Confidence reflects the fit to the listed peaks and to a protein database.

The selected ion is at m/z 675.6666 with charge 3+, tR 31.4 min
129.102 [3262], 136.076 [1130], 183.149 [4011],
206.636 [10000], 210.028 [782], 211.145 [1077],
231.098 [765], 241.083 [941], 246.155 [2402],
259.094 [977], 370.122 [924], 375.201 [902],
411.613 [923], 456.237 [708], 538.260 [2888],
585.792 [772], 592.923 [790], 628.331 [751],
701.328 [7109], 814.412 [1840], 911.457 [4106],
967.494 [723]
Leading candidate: EEEVKAGIEEPLYYEAR
ID confidence: 0.90
Modified residues: none
Formula: C90H137N21O32
Precursor mass error: +2.0 ppm
Matched intensity: 62%
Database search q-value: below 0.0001
Protein: DNA-directed RNA polymerase subunit Rpo4 (rpo4, Q8U216)
Position in protein: 26-42
Species: Pyrococcus furiosus
Precursor neutral mass: 2023.978 Da
Peak identities: 246.155 is y2, 375.201 is y3, 538.260 is y4, 701.328 is y5, 814.412 is y6, 911.457 is y7, 456.237 is y7++, 259.094 is b2, 241.083 is b2-H2O, 370.122 is b3-H2O, 231.098 is a2, 183.149 is internal PL-CO, 211.145 is internal PL, 136.076 is imm Y

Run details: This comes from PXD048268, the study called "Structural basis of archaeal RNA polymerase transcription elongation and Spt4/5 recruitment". Sample from Pyrococcus furiosus. The sample: material: His-tag affinity eluate from cell lysate; genotype: His-tagged rpoD (RNA polymerase subunit D); treatment: pulldown bait: His-tagged RNA polymerase; time: 12 hours growth; medium: half-strength SME with yeast extract, peptone, pyruvate; setting: 95 °C, anaerobic. The protein sample was treated with trypsin for digestion. The mass spectrometer used for acquisition was Q Exactive HF.